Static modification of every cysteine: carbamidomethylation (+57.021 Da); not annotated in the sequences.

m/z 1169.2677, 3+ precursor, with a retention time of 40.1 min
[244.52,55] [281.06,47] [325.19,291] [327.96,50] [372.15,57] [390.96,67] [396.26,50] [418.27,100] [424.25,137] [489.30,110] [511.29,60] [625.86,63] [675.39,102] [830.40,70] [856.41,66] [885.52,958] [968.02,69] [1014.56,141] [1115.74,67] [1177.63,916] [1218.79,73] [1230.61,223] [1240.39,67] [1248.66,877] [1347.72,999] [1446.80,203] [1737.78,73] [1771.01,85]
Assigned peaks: 418.27 -> y4 | 489.30 -> y5 | 675.39 -> y6 | 885.52 -> y8 | 1014.56 -> y9 | 1177.63 -> y10 | 1248.66 -> y11 | 1347.72 -> y12 | 1446.80 -> y13 | 1230.61 -> b10 | 325.19 -> int. PNL | 372.15 -> int. NEQ | 424.25 -> int. PNLV
Leading candidate: EFLNEQLENIDLNYPNLVVAYEPIWAIGTK
Match probability: 0.90
Calculated mass: 3504.7817 Da
Cleavages seen: 10 of 29
Source protein: Triosephosphate isomerase (tpiA, A0ABD7CBL9)
Protein positions: 138-167
Protein's organism: Helicobacter pylori
Observed mass: 3504.781 Da

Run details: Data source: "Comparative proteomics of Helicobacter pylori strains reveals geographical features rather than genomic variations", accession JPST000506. Conditions of this sample: organism: Helicobacter pylori. The digestion used trypsin.